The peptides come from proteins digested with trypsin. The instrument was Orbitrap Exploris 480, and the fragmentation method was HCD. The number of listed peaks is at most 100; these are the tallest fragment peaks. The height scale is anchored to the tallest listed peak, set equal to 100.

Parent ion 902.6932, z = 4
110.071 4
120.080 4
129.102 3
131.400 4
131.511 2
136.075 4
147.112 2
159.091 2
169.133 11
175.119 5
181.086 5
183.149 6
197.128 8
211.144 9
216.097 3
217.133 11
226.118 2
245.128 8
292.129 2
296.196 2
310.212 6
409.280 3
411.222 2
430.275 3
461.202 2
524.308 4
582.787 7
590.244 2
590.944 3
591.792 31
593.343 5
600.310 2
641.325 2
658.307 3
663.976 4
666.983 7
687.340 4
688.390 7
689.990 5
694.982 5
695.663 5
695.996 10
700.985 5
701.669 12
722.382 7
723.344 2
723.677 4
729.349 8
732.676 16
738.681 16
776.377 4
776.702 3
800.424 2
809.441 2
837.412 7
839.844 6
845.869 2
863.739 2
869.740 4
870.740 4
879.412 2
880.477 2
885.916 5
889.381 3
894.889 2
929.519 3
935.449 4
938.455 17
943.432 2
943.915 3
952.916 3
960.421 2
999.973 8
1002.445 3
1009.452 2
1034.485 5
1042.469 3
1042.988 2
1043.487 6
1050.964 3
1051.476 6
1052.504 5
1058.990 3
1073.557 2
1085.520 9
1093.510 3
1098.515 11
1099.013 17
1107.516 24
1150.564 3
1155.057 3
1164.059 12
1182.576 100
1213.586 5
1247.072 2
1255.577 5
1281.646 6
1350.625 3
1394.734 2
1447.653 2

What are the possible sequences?
LPVVDGDIAVHDSEGHEVESQLVPFTDEYAALR (confidence 99%)

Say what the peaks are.
1182.576 y10, 591.792 y10 2+, 1107.516 b21 2+, 938.455 y8, 1099.013 b21-NH3 2+, 738.681 b21 3+, 1164.059 b22 2+, 1098.515 b21-H2O 2+, 169.133 internal PV-CO, 217.133 internal PF-CO, 695.996 b20 3+, 1085.520 y9, 211.144 b2, 999.973 b19 2+, 197.128 internal PV, 245.128 internal PF, 582.787 y10-H2O 2+, 722.382 y6, 666.983 b19 3+, 837.412 y7, 1043.487 b20 2+, 310.212 b3, 1281.646 y11, 183.149 a2, 885.916 b17 2+, 1034.485 b20-H2O 2+, 175.119 y1, 593.343 y5, 1213.586 b23 2+, 120.080 imm. F, 776.377 b22 3+, 524.308 b5, 935.449 b18 2+, 136.075 imm. Y, 110.071 imm. H, 430.275 y4, 1155.057 b22-H2O 2+, 409.280 b4, 590.944 b17 3+, 216.097 internal SQ, 296.196 internal PVV, 461.202 internal PFTD, 880.477 b9, 641.325 y11 2+, 809.441 b8, 411.222 internal PVVD, 590.244 internal PFTDE, 1394.734 y12